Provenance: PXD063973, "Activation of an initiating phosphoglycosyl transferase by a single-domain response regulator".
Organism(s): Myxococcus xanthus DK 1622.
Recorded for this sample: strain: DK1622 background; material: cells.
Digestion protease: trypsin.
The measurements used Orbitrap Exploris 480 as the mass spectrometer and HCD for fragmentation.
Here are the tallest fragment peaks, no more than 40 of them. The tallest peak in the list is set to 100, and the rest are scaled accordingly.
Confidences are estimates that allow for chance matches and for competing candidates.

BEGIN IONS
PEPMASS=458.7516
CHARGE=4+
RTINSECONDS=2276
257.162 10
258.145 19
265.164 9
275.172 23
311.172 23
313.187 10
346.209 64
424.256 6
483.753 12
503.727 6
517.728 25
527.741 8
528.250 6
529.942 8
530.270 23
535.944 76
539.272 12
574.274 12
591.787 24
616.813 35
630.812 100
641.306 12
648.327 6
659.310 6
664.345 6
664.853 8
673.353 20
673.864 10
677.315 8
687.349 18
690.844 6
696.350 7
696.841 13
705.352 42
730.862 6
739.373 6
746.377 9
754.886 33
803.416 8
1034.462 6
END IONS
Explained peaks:
- y2 +QK, 275.172
- y3 +A, 346.209
- y6 +E[Cation:Ca]LI, 739.373
- y9^2 +LGG, 483.753
- y11^2 +SE, 591.787
- y12^2 +L, 648.327
- y13^2 +N, 705.352
- y14^2 +V, 754.886
- y15^2 +P, 803.416
- y2-H2O, 257.162
- y2-NH3, 258.145
- y10-H2O^2, 539.272
- y13-H2O^2, 696.350
- y13-NH3^2, 696.841
- y14-NH3^2, 746.377
- int(PVN), 311.172
- int(IAQ), 313.187
- int(IPVN), 424.256
Candidates, best first:
- IIPVNLSELGGELIAQK plus a calcium ion in place of two protons (+37.947 Da), site not determined (highly likely)
Species: Myxococcus xanthus | Observed mass: 1830.977 Da